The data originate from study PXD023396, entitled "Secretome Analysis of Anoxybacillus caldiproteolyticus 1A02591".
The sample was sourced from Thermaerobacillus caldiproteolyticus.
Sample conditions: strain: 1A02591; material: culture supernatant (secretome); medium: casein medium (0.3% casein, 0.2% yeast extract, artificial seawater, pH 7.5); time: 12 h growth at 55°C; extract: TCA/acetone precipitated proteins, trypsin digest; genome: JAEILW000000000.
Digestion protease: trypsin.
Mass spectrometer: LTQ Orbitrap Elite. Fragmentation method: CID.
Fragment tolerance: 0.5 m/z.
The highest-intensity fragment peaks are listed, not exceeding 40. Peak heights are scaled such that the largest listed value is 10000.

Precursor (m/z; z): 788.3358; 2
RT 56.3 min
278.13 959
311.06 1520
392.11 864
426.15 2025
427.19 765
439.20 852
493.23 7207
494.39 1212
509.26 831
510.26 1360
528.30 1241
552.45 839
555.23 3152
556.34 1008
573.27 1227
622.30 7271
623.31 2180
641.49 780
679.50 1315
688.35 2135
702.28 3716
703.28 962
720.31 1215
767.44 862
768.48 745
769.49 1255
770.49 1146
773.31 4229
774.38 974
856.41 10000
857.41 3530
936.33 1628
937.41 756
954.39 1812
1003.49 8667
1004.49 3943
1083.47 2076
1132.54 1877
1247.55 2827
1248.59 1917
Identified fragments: y7 at 856.41, y8 at 1003.49, y5 at 622.30, y4 at 493.23, b7-H2O at 773.31, y8 M+1 at 1004.49, b6-H2O at 702.28, y7 M+1 at 857.41, b5-H2O at 555.23, y10 at 1247.55, y5 M+1 at 623.31, y11++ at 688.35, b9 at 1083.47, b4-H2O at 426.15, y10 M+1 at 1248.59, y9 at 1132.54, b8 at 954.39, b8-H2O at 936.33, b3-H2O at 311.06, y11-H2O++ at 679.50, b5 at 573.27, b6 at 720.31, y4 M+1 at 494.39, b5-H2O M+1 at 556.34, b7-H2O M+1 at 774.38, y2 at 278.13, y6-H2O at 767.44
Putative IDs: {"EAQDEFAYESQMK": 0.99}
Modifications: none
Monoisotopic mass: 1574.6559 Da
Precursor error: +0.7 ppm
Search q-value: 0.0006
Source protein: acetyl-CoA C-acyltransferase (HNR31_001949, A0A7V9Z701)
Order taken from the database: E1-A2, A7-Y8, S10-Q11, M12-K13